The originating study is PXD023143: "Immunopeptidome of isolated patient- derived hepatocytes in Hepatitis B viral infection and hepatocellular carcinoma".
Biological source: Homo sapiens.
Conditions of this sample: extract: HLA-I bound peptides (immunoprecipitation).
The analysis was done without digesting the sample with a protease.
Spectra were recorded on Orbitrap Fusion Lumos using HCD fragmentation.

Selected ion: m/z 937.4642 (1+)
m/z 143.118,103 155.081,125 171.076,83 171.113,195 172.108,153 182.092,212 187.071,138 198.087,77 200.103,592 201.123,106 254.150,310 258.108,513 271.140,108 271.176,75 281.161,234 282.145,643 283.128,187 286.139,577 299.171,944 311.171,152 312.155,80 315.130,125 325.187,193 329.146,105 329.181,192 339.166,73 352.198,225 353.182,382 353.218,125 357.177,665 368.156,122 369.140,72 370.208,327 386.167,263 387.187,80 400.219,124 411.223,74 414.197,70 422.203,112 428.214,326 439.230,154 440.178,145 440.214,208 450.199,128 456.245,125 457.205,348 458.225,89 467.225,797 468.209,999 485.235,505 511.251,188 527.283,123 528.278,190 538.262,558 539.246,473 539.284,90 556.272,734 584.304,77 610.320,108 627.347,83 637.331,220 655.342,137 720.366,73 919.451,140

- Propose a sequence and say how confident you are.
  1) QAVADAVTY | 0.99

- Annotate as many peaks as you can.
    468.21 b5-NH3+
  299.17 b3+
  467.23 b5-H2O+
  556.27 b6+
  357.18 int. AVAD
  200.10 b2+
  286.14 int. VAD
  538.26 b6-H2O+
  258.11 int. ADA
  485.24 b5+
  539.25 b6-NH3+
  353.18 b4-NH3+
  370.21 b4+
  352.20 b4-H2O+
  637.33 b7-H2O+
  171.11 int. AV
  528.28 a6+
  283.13 y2+
  172.11 a2+
  919.45 precursor-H2O+
  187.07 int. AD
  655.34 b7+
  201.12 int. VT
  143.12 int. AV-CO
  627.35 a7+
  387.19 int. DAVT
  271.18 a3+

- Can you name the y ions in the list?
  y2.

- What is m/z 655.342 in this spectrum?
  m/z 655.342 is identified as b7+, representing the first 7 residues (QAVADAV), charge 1+.

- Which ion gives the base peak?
  m/z 468.209 = b5-NH3+; the first 5 residues (QAVAD), charge 1+ after loss of ammonia.

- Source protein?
  Proteasome subunit beta type-6 (PSMB6, P28072), residues 87 to 95.